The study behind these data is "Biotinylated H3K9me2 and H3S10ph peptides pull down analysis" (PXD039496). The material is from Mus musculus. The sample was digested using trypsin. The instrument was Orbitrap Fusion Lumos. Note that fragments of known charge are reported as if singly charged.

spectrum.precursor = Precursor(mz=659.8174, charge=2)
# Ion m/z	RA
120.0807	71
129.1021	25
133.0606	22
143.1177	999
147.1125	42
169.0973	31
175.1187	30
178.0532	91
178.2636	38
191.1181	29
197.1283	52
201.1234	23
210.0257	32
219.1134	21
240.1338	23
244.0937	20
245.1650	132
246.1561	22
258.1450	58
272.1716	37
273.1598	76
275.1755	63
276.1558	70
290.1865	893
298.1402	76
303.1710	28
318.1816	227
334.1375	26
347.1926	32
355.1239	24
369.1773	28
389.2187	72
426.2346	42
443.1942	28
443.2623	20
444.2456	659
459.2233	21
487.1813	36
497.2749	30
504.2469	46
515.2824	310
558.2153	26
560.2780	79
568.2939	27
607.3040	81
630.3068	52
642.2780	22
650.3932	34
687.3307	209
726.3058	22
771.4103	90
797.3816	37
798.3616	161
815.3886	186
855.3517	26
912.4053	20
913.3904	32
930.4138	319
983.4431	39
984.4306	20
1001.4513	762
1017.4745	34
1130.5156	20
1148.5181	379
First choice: [Carbamidomethyl]-LFADQGDAPAEK
Estimated probability: 80%
Measured neutral mass: 1317.620 Da
Fragment assignments: 120.0807 [immonium F]; 129.1021 [y1-H2O]; 143.1177 [a1]; 147.1125 [y1]; 169.0973 [int(AP)]; 191.1181 [int(FA-CO)]; 219.1134 [int(FA)]; 240.1338 [int(APA)]; 244.0937 [int(DQ)]; 258.1450 [y2-H2O]; 276.1558 [y2]; 290.1865 [a2]; 298.1402 [int(PAE)]; 318.1816 [b2]; 334.1375 [int(FAD)]; 347.1926 [y3]; 369.1773 [int(APAE)]; 389.2187 [b3]; 426.2346 [y4-H2O]; 444.2456 [y4]; 497.2749 [y5-H2O]; 504.2469 [b4]; 515.2824 [y5]; 630.3068 [y6]; 687.3307 [y7]; 797.3816 [y8-H2O]; 798.3616 [y8-NH3]; 815.3886 [y8]; 912.4053 [y9-H2O]; 913.3904 [y9-NH3]; 930.4138 [y9]; 983.4431 [y10-H2O]; 984.4306 [y10-NH3]; 1001.4513 [y10]; 1130.5156 [y11-H2O]; 1148.5181 [y11]